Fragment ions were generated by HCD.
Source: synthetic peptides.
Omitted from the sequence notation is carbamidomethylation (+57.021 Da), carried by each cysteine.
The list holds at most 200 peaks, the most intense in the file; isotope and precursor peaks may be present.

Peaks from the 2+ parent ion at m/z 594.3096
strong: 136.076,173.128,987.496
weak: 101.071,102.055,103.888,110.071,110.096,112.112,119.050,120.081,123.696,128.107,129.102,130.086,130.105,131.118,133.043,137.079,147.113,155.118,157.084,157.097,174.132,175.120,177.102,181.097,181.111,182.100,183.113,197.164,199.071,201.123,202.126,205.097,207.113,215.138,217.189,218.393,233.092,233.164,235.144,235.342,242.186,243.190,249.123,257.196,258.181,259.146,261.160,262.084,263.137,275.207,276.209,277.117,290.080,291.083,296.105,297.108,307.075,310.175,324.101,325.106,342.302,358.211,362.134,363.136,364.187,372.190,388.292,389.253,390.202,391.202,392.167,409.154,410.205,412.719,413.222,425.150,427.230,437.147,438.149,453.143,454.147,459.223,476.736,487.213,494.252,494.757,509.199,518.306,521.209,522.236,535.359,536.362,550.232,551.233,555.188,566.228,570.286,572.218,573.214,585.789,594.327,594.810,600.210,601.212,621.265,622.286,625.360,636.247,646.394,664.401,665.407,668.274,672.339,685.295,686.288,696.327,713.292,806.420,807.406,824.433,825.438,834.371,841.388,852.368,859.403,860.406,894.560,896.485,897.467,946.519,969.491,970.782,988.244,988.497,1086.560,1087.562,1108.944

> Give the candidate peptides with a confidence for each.
1) TVYCEFLKK 99%

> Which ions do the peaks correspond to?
[(102.055, "imm(E)"), (120.081, "imm(F)"), (129.102, "y1-H2O"), (130.086, "y1-NH3"), (130.105, "y1-H2O M+1"), (133.043, "imm(C(cam))"), (136.076, "imm(Y)"), (137.079, "imm(Y) M+1"), (147.113, "y1"), (173.128, "a2"), (174.132, "a2 M+1"), (183.113, "b2-H2O"), (201.123, "b2"), (202.126, "b2 M+1"), (233.164, "internal FL-CO"), (235.144, "internal VY-CO"), (242.186, "internal LK"), (243.190, "internal LK M+1"), (249.123, "internal EF-CO"), (257.196, "y2-H2O"), (258.181, "y2-NH3"), (261.160, "internal FL"), (262.084, "internal CE-CO"), (263.137, "internal VY"), (275.207, "y2"), (276.209, "y2 M+1"), (277.117, "internal EF"), (290.080, "internal CE"), (291.083, "internal CE M+1"), (296.105, "internal YC-CO"), (297.108, "internal YC-CO M+1"), (324.101, "internal YC"), (325.106, "internal YC M+1"), (364.187, "b3"), (372.190, "internal EFL-H2O"), (388.292, "y3"), (389.253, "internal FLK"), (390.202, "internal EFL"), (391.202, "internal EFL M+1"), (412.719, "y6^2+"), (413.222, "y6^2+ M+1"), (437.147, "internal CEF"), (438.149, "internal CEF M+1"), (453.143, "internal YCE"), (454.147, "internal YCE M+1"), (494.252, "y7^2+"), (494.757, "y7^2+ M+1"), (535.359, "y4"), (536.362, "y4 M+1"), (550.232, "internal CEFL"), (551.233, "internal CEFL M+1"), (600.210, "internal YCEF"), (601.212, "internal YCEF M+1"), (646.394, "y5-H2O"), (664.401, "y5"), (665.407, "y5 M+1"), (806.420, "y6-H2O"), (807.406, "y6-NH3"), (824.433, "y6"), (825.438, "y6 M+1"), (969.491, "y7-H2O"), (987.496, "y7"), (988.497, "y7 M+1"), (1086.560, "y8"), (1087.562, "y8 M+1")]

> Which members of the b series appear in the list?
b2 and b3.

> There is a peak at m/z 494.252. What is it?
m/z 494.252, ion y7^2+, the last 7 residues (YCEFLKK), charge 2+.